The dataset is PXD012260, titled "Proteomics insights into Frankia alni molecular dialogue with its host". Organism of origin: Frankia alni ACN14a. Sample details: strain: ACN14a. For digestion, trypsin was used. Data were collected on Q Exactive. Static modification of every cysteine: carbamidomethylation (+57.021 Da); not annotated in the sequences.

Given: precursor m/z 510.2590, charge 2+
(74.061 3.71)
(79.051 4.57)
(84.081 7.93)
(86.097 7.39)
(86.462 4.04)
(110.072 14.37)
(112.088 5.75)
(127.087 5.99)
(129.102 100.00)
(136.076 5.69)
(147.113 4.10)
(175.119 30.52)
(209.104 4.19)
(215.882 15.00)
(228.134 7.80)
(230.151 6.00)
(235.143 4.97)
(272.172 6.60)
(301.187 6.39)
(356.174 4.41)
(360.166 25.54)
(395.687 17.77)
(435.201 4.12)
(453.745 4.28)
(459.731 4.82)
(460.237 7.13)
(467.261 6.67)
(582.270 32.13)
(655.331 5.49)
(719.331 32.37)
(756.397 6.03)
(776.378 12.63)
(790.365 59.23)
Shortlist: {"TKAHFMER": 0.99}
Chemical formula: C44H70N14O12S | Calculated mass: 1018.5018 Da | Precursor mass error: +1.6 ppm | Explained intensity: 55% | Backbone bonds with an ion: 6 of 7 | Protein: Membrane protein putative signal peptide (FRAAL2183, Q0RNQ4) | Location: 87-94 | Precursor neutral mass: 1018.503 Da | Stretches of unproven order: M6-E7
Labelled peaks:
(74.061 3.71) a_1
(79.051 4.57) ?
(84.081 7.93) imm(K-NH3)
(86.097 7.39) ?
(86.462 4.04) ?
(110.072 14.37) imm(H)
(112.088 5.75) imm(R-NH3)
(127.087 5.99) ?
(129.102 100.00) ?
(136.076 5.69) ?
(147.113 4.10) ?
(175.119 30.52) y_1
(209.104 4.19) internal AH
(215.882 15.00) ?
(228.134 7.80) ?
(230.151 6.00) b_2
(235.143 4.97) ?
(272.172 6.60) ?
(301.187 6.39) b_3
(356.174 4.41) internal AHF
(360.166 25.54) y_5^2
(395.687 17.77) y_6^2
(435.201 4.12) y_3
(453.745 4.28) ?
(459.731 4.82) y_7^2
(460.237 7.13) ?
(467.261 6.67) ?
(582.270 32.13) y_4
(655.331 5.49) ?
(719.331 32.37) y_5
(756.397 6.03) ?
(776.378 12.63) ?
(790.365 59.23) y_6